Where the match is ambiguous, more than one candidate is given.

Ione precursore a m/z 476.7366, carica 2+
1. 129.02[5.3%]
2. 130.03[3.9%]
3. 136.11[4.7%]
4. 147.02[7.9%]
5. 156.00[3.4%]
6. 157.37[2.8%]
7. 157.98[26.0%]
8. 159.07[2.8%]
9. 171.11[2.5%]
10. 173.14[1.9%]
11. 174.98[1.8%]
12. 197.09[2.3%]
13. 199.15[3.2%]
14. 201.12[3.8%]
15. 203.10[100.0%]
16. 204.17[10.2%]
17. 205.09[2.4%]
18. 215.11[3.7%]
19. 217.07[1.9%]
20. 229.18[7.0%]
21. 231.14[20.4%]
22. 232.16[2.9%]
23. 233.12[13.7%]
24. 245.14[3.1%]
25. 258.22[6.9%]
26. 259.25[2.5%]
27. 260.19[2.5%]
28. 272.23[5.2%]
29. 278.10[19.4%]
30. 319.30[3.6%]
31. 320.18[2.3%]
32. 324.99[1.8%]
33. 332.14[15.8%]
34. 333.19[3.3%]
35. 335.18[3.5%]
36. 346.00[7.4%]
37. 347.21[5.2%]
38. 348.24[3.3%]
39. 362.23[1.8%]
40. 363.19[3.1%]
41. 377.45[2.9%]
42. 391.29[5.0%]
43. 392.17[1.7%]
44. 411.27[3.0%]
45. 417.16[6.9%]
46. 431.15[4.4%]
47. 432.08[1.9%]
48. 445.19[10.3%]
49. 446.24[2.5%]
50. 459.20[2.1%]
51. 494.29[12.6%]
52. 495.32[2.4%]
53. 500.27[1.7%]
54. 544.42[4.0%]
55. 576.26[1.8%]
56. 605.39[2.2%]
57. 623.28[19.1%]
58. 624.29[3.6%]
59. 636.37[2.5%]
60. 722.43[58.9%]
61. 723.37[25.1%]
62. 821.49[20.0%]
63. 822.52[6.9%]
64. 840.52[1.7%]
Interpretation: MVVECIMK
Conf.: secure
Mods: none
Molecular formula: C40H73N9O11S3
Precursor error: -0.5 ppm
Matched intensity: 58%
Protein's organism: Mus musculus
Peak labels: a2 at 203.10; b2 at 231.14; y2-18 at 260.19; y2 at 278.10; y3 at 391.29; y3 M+1 at 392.17; y7^2 at 411.27; b4 at 459.20; y4 at 494.29; y4 M+1 at 495.32; y5-18 at 605.39; y5 at 623.28; y5 M+1 at 624.29; y6 at 722.43; y6 M+1 at 723.37; y7 at 821.49; y7 M+1 at 822.52

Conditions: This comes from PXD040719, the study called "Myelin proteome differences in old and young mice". Sample from Mus musculus. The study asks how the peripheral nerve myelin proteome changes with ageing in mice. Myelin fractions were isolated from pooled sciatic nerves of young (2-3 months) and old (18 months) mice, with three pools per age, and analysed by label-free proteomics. Protease for the digest: trypsin. Acquired on Orbitrap Fusion Lumos with HCD. Fragment m/z values are accurate only to about 0.5.